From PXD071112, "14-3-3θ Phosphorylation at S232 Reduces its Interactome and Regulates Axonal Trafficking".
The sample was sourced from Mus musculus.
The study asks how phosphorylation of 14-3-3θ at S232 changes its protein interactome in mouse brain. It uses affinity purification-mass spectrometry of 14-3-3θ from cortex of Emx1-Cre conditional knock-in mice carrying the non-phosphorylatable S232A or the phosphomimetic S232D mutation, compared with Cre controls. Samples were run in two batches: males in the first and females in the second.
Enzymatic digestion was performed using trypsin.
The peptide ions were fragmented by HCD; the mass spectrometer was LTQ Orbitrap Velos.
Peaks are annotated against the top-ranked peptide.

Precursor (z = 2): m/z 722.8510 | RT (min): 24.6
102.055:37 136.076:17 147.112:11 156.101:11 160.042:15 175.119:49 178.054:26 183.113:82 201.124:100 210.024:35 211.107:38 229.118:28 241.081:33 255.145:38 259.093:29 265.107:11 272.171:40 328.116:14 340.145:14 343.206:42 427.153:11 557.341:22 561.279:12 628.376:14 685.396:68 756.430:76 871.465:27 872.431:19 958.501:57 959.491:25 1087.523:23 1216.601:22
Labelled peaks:
mz,ion
102.06,a1
175.12,y1
201.12,a2
211.11,b2-H2O
229.12,b2
241.08,int. EE-H2O
255.15,y2-NH3
259.09,int. EE
272.17,y2
340.15,b3-H2O
343.21,y3
557.34,y5
628.38,y6
685.40,y7
756.43,y8
871.47,y9
958.50,y10
1087.52,y11
1216.60,y12
Best candidate: EVEESDAGATLAPR
Confidence in the match: 0.99
Other candidates: none
Monoisotopic mass: 1443.6842 Da
Observed mass: 1443.687 Da